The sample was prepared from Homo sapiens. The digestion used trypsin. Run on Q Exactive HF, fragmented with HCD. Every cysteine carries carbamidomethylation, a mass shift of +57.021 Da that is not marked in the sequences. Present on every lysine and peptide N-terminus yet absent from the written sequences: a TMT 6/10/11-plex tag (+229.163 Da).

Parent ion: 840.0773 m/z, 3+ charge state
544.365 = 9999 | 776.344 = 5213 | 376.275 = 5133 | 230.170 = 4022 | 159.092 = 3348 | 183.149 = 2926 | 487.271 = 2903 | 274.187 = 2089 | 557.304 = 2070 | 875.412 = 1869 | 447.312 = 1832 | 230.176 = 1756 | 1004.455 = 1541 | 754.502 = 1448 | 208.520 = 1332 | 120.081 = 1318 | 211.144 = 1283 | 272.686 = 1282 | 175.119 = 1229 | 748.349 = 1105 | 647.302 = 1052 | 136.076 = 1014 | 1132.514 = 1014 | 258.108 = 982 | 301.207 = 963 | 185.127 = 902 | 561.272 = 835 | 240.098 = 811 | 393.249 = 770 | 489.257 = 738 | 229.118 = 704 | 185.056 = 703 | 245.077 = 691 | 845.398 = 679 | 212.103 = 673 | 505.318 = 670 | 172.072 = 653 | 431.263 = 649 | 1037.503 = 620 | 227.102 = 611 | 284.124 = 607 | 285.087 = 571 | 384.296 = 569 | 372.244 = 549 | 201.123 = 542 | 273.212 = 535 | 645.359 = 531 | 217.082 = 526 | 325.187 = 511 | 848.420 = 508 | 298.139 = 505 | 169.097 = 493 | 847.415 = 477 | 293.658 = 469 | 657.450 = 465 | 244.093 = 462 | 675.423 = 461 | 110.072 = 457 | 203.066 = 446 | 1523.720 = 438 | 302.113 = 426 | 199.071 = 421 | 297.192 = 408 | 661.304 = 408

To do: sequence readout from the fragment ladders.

Precursor at m/z 840.0773 and 3+, hence neutral mass 2517.210 Da.

y series, reading in from the C-terminus, initial value water plus a proton (19.018):
y1 376.275: +357.257 = K(+229.16)
y2 447.312: +71.037 = A
y3 544.365: +97.053 = P
y4 657.450: +113.085 = L/I
y5 754.502: +97.052 = P
Gap from the last y ion to MH+: 1763.72 = residues not identified by this step

We read the b series from the N-terminus, starting from a proton (1.007):
b1 301.207: +300.200 = A with the terminal +229.16
b2 372.244: +71.037 = A
b3 487.271: +115.027 = D
b4 647.302: +160.031 = C(+57.02)
b5 776.344: +129.042 = E
b6 875.412: +99.068 = V
b7 1004.455: +129.043 = E
b8 1132.514: +128.059 = Q

Across the two ladders, b 1132.514 to the complement of y 754.502: 632.21 = residues not identified by this step

Reading, N- to C-terminus: AADCEVEQ[632.21 Da]PLPAK (unresolved stretches are given as masses). Leu and Ile weigh the same, so both are written L.

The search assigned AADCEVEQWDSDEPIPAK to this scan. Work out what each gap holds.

632.21 = WDSDE (calculated 632.208)
Calculated mass 2517.210 Da; observed 2517.210 Da.

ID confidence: high
Fragment ions: W immonium (159.09); int(PA) (169.10); int(PI-CO) (183.15); int(DS-H2O) (185.06); int(EV-CO) (201.12); int(DS) (203.07); int(PI) (211.14); int(DE-CO) (217.08); int(EP) (227.10); int(EV) (229.12); cleaved tag (230.17); int(EQ-H2O) (240.10); int(DE) (245.08); int(EQ) (258.11); y3++ (272.69); a1 (273.21); b1 (301.21); int(WD) (302.11); b2 (372.24); y1 (376.28); y2 (447.31); b3 (487.27); y3 (544.37); b4 (647.30); y4 (657.45); a5 (748.35); y5 (754.50); b5 (776.34); a6 (847.42); a6 isotope (848.42); b6 (875.41); b7 (1004.46); b8 (1132.51)